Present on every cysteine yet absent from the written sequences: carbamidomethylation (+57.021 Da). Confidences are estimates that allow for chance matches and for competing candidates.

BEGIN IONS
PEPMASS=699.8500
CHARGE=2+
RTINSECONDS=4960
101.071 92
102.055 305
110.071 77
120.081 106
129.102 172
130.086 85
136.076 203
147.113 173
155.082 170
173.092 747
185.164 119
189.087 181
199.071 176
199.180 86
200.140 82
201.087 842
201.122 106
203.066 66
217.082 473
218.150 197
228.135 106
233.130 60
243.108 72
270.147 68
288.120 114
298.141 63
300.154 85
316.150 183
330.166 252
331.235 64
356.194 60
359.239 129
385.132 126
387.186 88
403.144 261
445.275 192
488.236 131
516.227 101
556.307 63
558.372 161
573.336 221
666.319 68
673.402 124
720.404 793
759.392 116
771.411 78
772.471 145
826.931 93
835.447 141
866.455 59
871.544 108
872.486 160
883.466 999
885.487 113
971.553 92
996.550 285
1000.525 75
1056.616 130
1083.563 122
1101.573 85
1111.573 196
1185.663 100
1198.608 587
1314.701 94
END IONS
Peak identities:
mz,ion
147.113,y(1) +K
218.150,y(2) +A
331.235,y(3) +I
445.275,y(4) +N
573.336,y(5) +Q
720.404,y(6) +F
883.466,y(7) +Y
996.550,y(8) +L
1111.573,y(9) +D
1198.608,y(10) +S
201.087,b(2) +AE
288.120,b(3) +S
403.144,b(4) +D
516.227,b(5) +L
129.102,y(1)-H2O
130.086,y(1)-NH3
200.140,y(2)-H2O
201.122,y(2)-NH3
556.307,y(5)-NH3
385.132,b(4)-H2O
173.092,a(2)
488.236,a(5)
189.087,internal ES-CO
199.071,internal ES-H2O
203.066,internal SD
217.082,internal ES
228.135,internal NI
243.108,internal QN
298.141,internal SDL-H2O
316.150,internal SDL
356.194,internal QNI
101.071,immonium Q
102.055,immonium E
120.081,immonium F
136.076,immonium Y
Top hit: AESDLYFQNIAK (secure)
Mods: none; Chemical formula: C63H95N15O21; Backbone bonds with an ion: 10 of 11; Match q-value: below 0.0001; Protein match: Conserved hypothetical exported protein (pRL70182, Q1M9L4); Protein's organism: Rhizobium johnstonii; Precursor neutral mass: 1397.685 Da; Order taken from the database: A1-E2

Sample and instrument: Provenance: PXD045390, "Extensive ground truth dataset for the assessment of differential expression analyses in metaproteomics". Enzyme used for proteolysis: trypsin. The spectra come from Orbitrap Exploris 480, and fragmentation was by HCD.